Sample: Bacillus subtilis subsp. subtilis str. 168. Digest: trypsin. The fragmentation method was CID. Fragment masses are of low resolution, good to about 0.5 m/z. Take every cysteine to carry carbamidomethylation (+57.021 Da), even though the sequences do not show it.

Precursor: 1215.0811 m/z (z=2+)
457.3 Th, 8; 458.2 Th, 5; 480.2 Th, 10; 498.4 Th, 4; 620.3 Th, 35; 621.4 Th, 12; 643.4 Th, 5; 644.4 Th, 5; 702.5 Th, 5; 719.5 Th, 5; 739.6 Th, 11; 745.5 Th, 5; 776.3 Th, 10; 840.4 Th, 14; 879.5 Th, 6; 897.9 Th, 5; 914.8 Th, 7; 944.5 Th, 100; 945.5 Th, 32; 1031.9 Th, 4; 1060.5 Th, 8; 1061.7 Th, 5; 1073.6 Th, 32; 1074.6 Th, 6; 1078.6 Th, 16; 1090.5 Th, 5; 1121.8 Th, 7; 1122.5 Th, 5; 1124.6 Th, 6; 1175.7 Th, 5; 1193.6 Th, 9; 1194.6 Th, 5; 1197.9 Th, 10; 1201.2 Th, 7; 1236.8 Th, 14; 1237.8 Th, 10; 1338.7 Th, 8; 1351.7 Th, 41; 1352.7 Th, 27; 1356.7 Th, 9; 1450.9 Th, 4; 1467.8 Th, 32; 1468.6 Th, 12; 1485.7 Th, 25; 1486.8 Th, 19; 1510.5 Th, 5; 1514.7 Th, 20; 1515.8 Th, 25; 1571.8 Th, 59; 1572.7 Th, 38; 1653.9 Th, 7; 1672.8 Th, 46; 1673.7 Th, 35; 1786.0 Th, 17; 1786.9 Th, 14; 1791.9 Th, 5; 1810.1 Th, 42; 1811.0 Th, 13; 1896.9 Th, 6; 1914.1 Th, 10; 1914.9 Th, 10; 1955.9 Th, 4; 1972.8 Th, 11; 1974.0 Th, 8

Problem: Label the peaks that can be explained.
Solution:
457.3 → y3
498.4 → b5-H2O
620.3 → y4
621.4 → y4 isotope
702.5 → y5-NH3
719.5 → y5
739.6 → b7-H2O
776.3 → y6
840.4 → b8-H2O
944.5 → y8
945.5 → y8 isotope
1060.5 → b10-H2O
1073.6 → y9
1074.6 → y9 isotope
1078.6 → b10
1175.7 → b11-H2O
1193.6 → b11
1194.6 → b11 isotope
1236.8 → y10
1237.8 → y10 isotope
1338.7 → b12-H2O
1351.7 → y11
1352.7 → y11 isotope
1356.7 → b12
1467.8 → b13-H2O
1468.6 → b13-H2O isotope
1485.7 → b13
1486.8 → b13 isotope
1514.7 → y12
1571.8 → y13
1572.7 → y13 isotope
1653.9 → b15
1672.8 → y14
1673.7 → y14 isotope
1786.0 → y15
1786.9 → y15 isotope
1791.9 → b17-H2O
1810.1 → b17
1811.0 → b17 isotope
1896.9 → y16-NH3
1914.1 → y16
1914.9 → y16 isotope
1955.9 → b18-NH3
1972.8 → b18
1974.0 → b18 isotope

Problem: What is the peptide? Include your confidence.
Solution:
1. SVESIQLTGYDYEPAGVYYFK	confident

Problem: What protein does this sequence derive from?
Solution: Polyisoprenyl-teichoic acid--peptidoglycan teichoic acid transferase TagT (tagT, Q7WY78), residues 283 to 303.